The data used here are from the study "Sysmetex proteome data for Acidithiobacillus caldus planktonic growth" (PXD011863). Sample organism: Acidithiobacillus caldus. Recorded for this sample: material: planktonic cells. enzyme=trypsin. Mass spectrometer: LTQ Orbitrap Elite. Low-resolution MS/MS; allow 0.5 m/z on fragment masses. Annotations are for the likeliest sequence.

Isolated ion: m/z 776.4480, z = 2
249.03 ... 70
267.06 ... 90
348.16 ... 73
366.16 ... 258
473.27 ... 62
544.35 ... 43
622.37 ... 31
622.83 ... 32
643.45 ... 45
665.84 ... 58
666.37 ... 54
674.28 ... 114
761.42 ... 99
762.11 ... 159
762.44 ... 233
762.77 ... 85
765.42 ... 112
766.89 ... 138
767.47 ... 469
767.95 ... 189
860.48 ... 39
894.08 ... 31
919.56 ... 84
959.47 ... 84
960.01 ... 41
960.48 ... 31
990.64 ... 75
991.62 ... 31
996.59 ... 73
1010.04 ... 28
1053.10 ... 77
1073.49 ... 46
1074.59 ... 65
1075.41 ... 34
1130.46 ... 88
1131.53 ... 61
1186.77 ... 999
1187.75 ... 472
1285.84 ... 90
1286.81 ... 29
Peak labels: 643.45 -> y6 | 919.56 -> y8 | 990.64 -> y9 | 1186.77 -> y11 | 1285.84 -> y12 | 267.06 -> b2 | 366.16 -> b3 | 249.03 -> b2-18 | 348.16 -> b3-18 | 544.35 -> b5-18 | 767.47 -> precursor-18^2 | 991.62 -> y9 isotope | 1187.75 -> y11 isotope | 1286.81 -> y12 isotope
Possible sequences:
- EHVPVAIYLVNGIK, probability 90%
Elemental formula: C73H118N18O19; Explained intensity: 58%; Residues whose order the peaks leave open: E1-H2, P4-V5, I7-Y8, L9-K14